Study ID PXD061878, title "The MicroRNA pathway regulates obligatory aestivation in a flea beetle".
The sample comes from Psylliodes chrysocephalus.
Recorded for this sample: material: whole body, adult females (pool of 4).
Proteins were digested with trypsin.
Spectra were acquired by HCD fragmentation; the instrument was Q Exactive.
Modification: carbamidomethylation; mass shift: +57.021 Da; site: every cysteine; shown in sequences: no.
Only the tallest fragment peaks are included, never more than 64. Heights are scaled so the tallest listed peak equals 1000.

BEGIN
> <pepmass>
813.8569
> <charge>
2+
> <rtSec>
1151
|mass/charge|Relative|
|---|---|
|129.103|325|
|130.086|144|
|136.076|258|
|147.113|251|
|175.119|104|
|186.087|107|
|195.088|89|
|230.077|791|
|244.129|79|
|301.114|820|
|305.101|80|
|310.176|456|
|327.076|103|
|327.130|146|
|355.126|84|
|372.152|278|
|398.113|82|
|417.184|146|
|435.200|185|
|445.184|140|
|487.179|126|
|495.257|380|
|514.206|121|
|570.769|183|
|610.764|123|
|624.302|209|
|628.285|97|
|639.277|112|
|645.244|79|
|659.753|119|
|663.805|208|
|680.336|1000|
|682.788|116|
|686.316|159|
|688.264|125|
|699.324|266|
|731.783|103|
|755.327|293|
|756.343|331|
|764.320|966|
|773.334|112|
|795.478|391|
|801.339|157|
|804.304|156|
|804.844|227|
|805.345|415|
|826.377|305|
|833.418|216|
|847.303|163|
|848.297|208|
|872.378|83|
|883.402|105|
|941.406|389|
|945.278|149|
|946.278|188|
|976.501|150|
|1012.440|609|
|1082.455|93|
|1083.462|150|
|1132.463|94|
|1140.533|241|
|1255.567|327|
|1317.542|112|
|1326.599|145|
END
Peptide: DNAADKADAMEGQYK
Conf.: 99%
Modified residues: none; Elemental formula: C66H103N19O27S; Calculated monoisotopic mass: 1625.6992 Da; Precursor mass error: +0.1 ppm; Matched intensity: 58%; Bonds covered: 13 of 14; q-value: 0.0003; Source protein: Tropomyosin (PSYICH_LOCUS13360, A0A9P0GJV2); Protein positions: 16-30; Order taken from the database: G12-Q13
Marked peaks:
129.10	y1-H2O
130.09	y1-NH3
136.08	imm. Y
147.11	y1
186.09	int. NA
230.08	b2
244.13	int. DK
301.11	b3
310.18	y2
355.13	b4-NH3
372.15	b4
487.18	b5
495.26	y4
570.77	y10^2
624.30	y5
628.29	y11^2
663.81	y12^2
686.32	b7
699.32	y13^2
756.34	y14^2
801.34	b8
804.84	precursor-H2O^2
805.35	precursor-NH3^2
826.38	y7
872.38	b9
941.41	y8
1012.44	y9
1132.46	b11
1140.53	y10
1255.57	y11
1317.54	b13
1326.60	y12